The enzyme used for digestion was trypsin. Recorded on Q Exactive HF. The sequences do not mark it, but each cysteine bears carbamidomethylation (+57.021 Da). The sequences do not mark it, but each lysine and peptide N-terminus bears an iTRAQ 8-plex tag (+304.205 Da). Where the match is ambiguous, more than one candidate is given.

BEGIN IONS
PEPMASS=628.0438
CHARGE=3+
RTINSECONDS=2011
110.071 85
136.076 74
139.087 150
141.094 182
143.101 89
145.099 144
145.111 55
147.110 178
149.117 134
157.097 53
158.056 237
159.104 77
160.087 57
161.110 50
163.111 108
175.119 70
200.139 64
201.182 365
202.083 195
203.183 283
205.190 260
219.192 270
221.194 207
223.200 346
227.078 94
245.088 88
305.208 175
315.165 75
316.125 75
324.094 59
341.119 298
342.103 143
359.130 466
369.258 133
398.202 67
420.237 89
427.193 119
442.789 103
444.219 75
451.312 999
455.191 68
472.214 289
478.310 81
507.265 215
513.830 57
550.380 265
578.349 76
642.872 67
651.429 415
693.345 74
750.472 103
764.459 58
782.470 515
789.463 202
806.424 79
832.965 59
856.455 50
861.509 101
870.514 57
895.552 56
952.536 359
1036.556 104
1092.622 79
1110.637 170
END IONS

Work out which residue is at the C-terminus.
The residue is lysine (K).

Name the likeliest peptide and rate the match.
KFAAEEFK, probability 99%

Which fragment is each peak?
[(451.312, "y1"), (369.258, "b1++"), (442.789, "b2++"), (478.310, "b3++"), (578.349, "b5++"), (642.872, "b6++"), (513.830, "b4++"), (856.455, "y4")]

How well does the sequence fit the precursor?
The calculated m/z equals 628.0449; accordingly, the error equals -1.7 ppm.

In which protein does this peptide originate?
Ubiquitin-fold modifier 1 (C7M84_009797, A0A3R7MMG5), residues 213 to 220.

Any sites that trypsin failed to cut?
The sequence shows 1: after K1.

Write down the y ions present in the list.
y1 and y4.